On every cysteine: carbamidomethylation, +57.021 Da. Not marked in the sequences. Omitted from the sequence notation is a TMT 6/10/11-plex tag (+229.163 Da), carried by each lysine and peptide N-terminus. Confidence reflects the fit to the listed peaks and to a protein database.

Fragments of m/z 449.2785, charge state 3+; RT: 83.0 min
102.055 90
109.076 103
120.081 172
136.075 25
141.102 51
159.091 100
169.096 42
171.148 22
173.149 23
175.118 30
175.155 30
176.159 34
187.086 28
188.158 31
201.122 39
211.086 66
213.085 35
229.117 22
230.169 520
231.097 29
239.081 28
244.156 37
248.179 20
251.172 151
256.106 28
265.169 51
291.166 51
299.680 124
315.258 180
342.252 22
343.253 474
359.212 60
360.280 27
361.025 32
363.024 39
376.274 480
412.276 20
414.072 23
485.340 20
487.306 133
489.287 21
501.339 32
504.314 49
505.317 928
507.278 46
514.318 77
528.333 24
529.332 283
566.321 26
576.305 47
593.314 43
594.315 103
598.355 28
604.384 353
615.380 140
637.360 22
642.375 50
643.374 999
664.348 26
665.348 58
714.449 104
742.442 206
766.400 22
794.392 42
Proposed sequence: IWNVVEK
Chance of being right: 0.99
PTMs: only the fixed ones
Backbone bonds with an ion: 6 of 6
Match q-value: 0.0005
Observed mass: 1344.814 Da
Ions assigned:
102.055 90 immonium E
109.076 103 ?
120.081 172 ?
136.075 25 ?
141.102 51 ?
159.091 100 immonium W
169.096 42 ?
171.148 22 ?
173.149 23 ?
175.118 30 ?
175.155 30 ?
176.159 34 ?
187.086 28 ?
188.158 31 ?
201.122 39 internal VE-CO
211.086 66 ?
213.085 35 ?
229.117 22 internal VE
230.169 520 whole tag
231.097 29 ?
239.081 28 ?
244.156 37 y2-H2O++
248.179 20 ?
251.172 151 ?
256.106 28 ?
265.169 51 ?
291.166 51 ?
299.680 124 ?
315.258 180 a1+
342.252 22 ?
343.253 474 b1+
359.212 60 ?
360.280 27 ?
361.025 32 ?
363.024 39 ?
376.274 480 y1+
412.276 20 ?
414.072 23 ?
485.340 20 ?
487.306 133 y2-H2O+
489.287 21 ?
501.339 32 a2+
504.314 49 ?
505.317 928 y2+
507.278 46 ?
514.318 77 ?
528.333 24 ?
529.332 283 b2+
566.321 26 ?
576.305 47 ?
593.314 43 ?
594.315 103 ?
598.355 28 ?
604.384 353 y3+
615.380 140 a3+
637.360 22 ?
642.375 50 ?
643.374 999 b3+
664.348 26 ?
665.348 58 ?
714.449 104 a4+
742.442 206 b4+
766.400 22 ?
794.392 42 ?

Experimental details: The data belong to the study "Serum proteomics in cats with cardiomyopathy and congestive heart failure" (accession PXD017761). The sample material stems from Felis catus. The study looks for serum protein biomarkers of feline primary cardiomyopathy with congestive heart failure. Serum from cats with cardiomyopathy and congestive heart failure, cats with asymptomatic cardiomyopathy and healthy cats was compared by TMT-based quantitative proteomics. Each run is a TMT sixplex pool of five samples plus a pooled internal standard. Digestion protease: trypsin. Spectra from Q Exactive.